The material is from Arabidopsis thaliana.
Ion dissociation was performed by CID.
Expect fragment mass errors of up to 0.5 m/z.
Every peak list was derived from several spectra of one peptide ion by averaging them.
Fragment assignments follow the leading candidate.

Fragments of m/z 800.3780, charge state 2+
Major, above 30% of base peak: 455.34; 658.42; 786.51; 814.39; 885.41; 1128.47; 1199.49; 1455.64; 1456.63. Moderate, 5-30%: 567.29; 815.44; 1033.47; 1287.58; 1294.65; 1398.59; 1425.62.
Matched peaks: y5 567.29, y7 814.39, y8 885.41, y14 1398.59, b6 658.42, b8 786.51, b10 1033.47, b13 1294.65, b14 1425.62, b4-H2O 455.34, y7 M+1 815.44
Likeliest peptide: [+144.1021]-GISAGQGASC[+57.0215]GFGMR
Confidence: 99%
Monoisotopic mass: 1598.7415 Da | Matched intensity: 65% | Source protein: Large ribosomal subunit protein uL15c (RPL15, P25873) | Location: 102-116 | Organism: Arabidopsis thaliana